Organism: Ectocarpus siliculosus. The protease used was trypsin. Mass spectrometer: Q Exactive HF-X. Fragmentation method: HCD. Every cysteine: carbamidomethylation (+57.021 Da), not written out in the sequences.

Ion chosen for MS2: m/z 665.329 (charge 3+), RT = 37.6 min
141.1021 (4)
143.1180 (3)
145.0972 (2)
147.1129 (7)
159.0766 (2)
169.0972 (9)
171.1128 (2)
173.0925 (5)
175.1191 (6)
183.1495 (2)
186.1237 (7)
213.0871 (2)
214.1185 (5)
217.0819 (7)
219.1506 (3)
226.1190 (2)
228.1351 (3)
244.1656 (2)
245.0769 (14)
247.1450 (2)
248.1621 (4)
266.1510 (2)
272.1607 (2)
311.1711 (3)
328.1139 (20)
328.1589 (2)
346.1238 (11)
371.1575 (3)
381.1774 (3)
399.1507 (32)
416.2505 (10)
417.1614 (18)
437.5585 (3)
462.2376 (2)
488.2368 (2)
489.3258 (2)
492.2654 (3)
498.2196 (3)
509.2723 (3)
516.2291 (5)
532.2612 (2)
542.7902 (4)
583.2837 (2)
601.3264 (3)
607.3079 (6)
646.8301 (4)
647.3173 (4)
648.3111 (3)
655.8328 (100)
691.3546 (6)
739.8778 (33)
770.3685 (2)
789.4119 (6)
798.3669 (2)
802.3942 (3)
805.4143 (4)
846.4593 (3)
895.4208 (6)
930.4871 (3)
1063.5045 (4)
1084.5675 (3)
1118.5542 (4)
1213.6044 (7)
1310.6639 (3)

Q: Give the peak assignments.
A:
m/z 147.1129: y1
m/z 248.1621: y2
m/z 416.2505: y4
m/z 802.3942: y8
m/z 930.4871: y9
m/z 1213.6044: y12
m/z 607.3079: y12(2+)
m/z 1310.6639: y13
m/z 655.8328: y13(2+)
m/z 691.3546: y14(2+)
m/z 739.8778: y15(2+)
m/z 789.4119: y16(2+)
m/z 245.0769: b2
m/z 346.1238: b3
m/z 417.1614: b4
m/z 516.2291: b5
m/z 646.8301: y13-H2O(2+)
m/z 647.3173: y13-NH3(2+)
m/z 328.1139: b3-H2O
m/z 399.1507: b4-H2O
m/z 498.2196: b5-H2O
m/z 217.0819: a2
m/z 488.2368: a5
m/z 141.1021: int. PA-CO
m/z 143.1180: int. AV-CO
m/z 145.0972: int. TA-CO
m/z 169.0972: int. PA
m/z 171.1128: int. AV
m/z 173.0925: int. TA
m/z 186.1237: int. KG
m/z 266.1510: int. PAP
m/z 272.1607: int. TAV
m/z 381.1774: int. PPAD
m/z 509.2723: int. PPADK

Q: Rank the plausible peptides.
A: {"DETAVPAPPADKGEAEPATK": "confident, 99%"}